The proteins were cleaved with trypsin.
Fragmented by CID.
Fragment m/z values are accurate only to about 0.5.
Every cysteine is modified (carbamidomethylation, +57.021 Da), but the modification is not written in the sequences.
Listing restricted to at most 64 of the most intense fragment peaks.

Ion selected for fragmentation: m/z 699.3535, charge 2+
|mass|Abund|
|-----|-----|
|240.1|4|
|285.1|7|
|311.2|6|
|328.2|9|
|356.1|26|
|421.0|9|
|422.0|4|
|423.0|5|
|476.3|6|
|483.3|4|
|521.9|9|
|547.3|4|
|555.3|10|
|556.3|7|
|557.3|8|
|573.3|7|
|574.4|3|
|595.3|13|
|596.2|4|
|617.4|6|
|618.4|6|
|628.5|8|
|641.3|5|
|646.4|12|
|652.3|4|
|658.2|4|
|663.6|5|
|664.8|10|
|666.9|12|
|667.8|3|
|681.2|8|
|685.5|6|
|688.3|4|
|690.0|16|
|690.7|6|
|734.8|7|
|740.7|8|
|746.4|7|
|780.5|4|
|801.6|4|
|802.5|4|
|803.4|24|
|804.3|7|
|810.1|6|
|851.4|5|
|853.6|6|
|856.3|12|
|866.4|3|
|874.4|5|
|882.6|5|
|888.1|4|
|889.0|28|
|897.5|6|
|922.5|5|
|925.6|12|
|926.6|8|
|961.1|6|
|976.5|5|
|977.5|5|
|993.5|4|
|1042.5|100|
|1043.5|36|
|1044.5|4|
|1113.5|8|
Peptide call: AAAAAPAAGGAAAAEEK
Confidence in the match: high, 99%
PTMs: none; Molecular formula: C58H96N18O22; Explained intensity: 51%; Order not shown by the fragments: P6-A7, G10-A11, E15-K17
Assignments: 285.1: b4+ | 328.2: a5+ | 356.1: b5+ | 476.3: y4+ | 521.9: y12++ | 547.3: y5+ | 557.3: y13++ | 595.3: b8+ | 596.2: b8+ M+1 | 652.3: b9+ | 746.4: y8+ | 780.5: b11+ | 803.4: y9+ | 804.3: y9+ M+1 | 851.4: b12+ | 856.3: y10-H2O+ | 874.4: y10+ | 922.5: b13+ | 993.5: b14+ | 1042.5: y12+ | 1043.5: y12+ M+1 | 1113.5: y13+